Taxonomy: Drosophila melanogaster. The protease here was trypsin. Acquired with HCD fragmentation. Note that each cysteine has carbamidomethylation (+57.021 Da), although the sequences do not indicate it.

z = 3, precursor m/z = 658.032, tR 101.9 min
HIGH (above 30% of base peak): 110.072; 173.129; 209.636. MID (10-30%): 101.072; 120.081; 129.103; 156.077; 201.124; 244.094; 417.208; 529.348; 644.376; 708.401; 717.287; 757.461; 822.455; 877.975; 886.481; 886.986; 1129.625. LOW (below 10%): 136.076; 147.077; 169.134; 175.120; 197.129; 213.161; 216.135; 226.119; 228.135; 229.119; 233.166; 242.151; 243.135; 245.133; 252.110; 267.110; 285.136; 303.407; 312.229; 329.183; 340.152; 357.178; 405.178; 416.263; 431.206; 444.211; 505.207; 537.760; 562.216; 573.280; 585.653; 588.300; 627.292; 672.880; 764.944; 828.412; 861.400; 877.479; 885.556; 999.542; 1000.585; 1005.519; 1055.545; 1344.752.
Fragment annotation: {"y1+ +R": 175.120, "y3+ +QI": 416.263, "y4+ +I": 529.348, "y5+ +D": 644.376, "y6+ +I": 757.461, "y7+ +K": 885.556, "y8+ +D": 1000.585, "y9+ +E": 1129.625, "y11+ +SK": 1344.752, "y11++": 672.880, "y12++ +A": 708.401, "y13++ +L": 764.944, "y14++ +D": 822.455, "y15++ +Q": 886.481, "b2+ +SL": 201.124, "b3+ +Q": 329.183, "b4+ +D": 444.211, "y15-H2O++": 877.479, "y15-NH3++": 877.975, "a2+": 173.129, "internal-SK": 216.135, "internal-DL": 229.119, "internal-LQ": 242.151, "internal-QD": 244.094, "internal-LQD": 357.178, "Q immonium": 101.072, "y15++ isotope": 886.986}
Possible identities:
1) SLQDLASKEDKIDIQIR: 0.99
Modified residues: none; Backbone bonds with an ion: 13 of 16; From protein: GM01519p (Pld3, Q9VIF2); Location: 393-409; Protein's organism: Drosophila melanogaster; Observed mass: 1971.074 Da